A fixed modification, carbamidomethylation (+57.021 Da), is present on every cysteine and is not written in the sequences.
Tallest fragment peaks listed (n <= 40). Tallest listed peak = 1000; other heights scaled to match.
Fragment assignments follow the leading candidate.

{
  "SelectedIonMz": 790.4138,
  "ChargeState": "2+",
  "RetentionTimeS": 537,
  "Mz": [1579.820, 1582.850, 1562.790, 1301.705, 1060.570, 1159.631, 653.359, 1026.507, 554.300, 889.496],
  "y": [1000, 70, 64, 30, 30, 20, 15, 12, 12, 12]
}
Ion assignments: {"1579.820": "p", "1301.705": "y12", "1060.570": "y9", "1159.631": "y10", "1026.507": "b10", "554.300": "y4", "889.496": "y7"}
Best hit: MFAAVGNHVVELHR (high, 90%)
PTMs: none
Formula: C70H110N22O18S
Theoretical neutral mass: 1578.8089 Da
Error: +2.6 ppm
Intensity explained: 88%
Cleavages seen: 5 of 13
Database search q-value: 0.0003
Protein match: Ribosomal small subunit pseudouridine synthase A (rsuA, P0AA45)
Protein's organism: Escherichia coli
Measured neutral mass: 1578.813 Da

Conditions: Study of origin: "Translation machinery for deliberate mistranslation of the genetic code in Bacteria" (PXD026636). The sample originates from Escherichia coli. Affinity-purified GFP-mCherry from E. coli; reduction, alkylation, trypsin and chymotrypsin digestion; nanoElute nanoLC on 15 cm C18 column, 21 min gradient; timsTOF Pro with trapped ion mobility. Conditions of this sample: material: affinity-purified GFP-mCherry reporter protein; extract: trypsin and chymotrypsin digest. The proteins were cleaved with trypsin. Instrument = timsTOF Pro.